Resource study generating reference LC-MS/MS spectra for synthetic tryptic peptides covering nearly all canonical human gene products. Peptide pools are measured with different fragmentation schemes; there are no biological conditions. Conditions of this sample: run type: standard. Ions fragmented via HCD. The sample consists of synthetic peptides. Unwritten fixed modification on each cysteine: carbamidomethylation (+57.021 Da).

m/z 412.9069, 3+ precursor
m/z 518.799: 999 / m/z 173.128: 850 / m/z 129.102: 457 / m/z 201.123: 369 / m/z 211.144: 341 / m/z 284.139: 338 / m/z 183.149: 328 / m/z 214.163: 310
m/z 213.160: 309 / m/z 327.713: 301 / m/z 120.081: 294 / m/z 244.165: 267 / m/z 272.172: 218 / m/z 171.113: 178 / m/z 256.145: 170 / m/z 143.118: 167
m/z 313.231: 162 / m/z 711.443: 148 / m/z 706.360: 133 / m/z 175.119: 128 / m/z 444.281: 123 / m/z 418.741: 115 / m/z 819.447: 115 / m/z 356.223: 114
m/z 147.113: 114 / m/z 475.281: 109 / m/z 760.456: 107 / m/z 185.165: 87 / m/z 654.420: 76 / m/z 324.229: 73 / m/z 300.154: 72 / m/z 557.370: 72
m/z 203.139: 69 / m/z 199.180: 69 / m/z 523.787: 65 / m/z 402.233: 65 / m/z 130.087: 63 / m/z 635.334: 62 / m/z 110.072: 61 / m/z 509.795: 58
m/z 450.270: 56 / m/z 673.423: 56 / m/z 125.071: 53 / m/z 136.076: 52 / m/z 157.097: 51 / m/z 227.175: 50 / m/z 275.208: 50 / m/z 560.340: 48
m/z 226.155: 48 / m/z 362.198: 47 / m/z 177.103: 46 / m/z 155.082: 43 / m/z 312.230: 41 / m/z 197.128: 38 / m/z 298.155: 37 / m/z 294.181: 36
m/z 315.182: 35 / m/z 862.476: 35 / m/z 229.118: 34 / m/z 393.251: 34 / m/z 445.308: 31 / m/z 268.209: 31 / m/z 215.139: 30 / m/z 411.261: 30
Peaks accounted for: y1 +R at 175.119 | y6++ at 362.198 | y7++ +L at 418.741 | y8++ +L at 475.281 | y9++ +S at 518.799 | b2 +SL at 201.123 | y6-NH3 at 706.360 | y7-NH3 at 819.447 | y9-H2O++ at 509.795 | a2 at 173.128 | imm Y at 136.076
Top hit: SLSLLASRYAR
Estimated confidence: 0.99
Alternatives: none found
Mods: none
Calculated mass: 1235.6986 Da
Precursor mass error: +0.2 ppm
Explained intensity: 32%
Bond coverage: 5 of 10
Measured neutral mass: 1235.699 Da